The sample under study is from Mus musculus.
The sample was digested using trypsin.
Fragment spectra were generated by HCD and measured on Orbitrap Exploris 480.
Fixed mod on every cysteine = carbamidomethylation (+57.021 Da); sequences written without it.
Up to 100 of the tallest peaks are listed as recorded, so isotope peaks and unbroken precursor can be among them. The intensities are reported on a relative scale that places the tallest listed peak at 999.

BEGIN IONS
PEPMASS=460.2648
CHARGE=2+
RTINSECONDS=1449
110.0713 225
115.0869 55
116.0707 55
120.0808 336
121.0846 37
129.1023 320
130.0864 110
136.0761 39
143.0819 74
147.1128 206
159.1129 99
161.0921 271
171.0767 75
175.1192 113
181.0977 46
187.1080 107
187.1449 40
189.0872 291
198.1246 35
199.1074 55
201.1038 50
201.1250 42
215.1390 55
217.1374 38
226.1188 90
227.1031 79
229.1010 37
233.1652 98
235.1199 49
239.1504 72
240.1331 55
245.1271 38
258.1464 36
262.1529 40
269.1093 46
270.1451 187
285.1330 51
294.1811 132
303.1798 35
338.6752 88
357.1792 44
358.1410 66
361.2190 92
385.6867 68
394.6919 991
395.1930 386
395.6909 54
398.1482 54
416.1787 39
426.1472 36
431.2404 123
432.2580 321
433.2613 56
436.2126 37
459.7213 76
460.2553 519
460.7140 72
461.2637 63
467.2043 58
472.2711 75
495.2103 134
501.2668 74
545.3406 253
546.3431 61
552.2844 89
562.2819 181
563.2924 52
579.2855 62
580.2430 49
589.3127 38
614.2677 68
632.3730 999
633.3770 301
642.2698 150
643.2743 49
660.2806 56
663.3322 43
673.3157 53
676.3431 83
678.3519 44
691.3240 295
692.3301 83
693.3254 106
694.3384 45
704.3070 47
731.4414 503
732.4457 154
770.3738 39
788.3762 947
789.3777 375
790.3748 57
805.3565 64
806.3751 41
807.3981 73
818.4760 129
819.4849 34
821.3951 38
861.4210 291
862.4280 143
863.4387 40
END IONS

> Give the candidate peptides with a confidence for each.
TSVSLAVSR
Confidence: 99%

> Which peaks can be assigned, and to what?
175.1192 [y1]; 262.1529 [y2]; 361.2190 [y3]; 432.2580 [y4]; 545.3406 [y5]; 632.3730 [y6]; 731.4414 [y7]; 818.4760 [y8]; 189.0872 [b2]; 245.1271 [y2-NH3]; 171.0767 [b2-H2O]; 270.1451 [b3-H2O]; 357.1792 [b4-H2O]; 161.0921 [a2]; 240.1331 [int(AVS-H2O)]; 258.1464 [int(AVS)]; 433.2613 [y4 M+1]; 546.3431 [y5 M+1]; 633.3770 [y6 M+1]; 732.4457 [y7 M+1]; 819.4849 [y8 M+1]
Another precursor seems to contribute: MPEMHFK [z=2] - 147.1128 [y1]; 229.1010 [b2]; 294.1811 [y2]; 358.1410 [b3]; 431.2404 [y3]; 562.2819 [y4]; 691.3240 [y5]; 788.3762 [y6]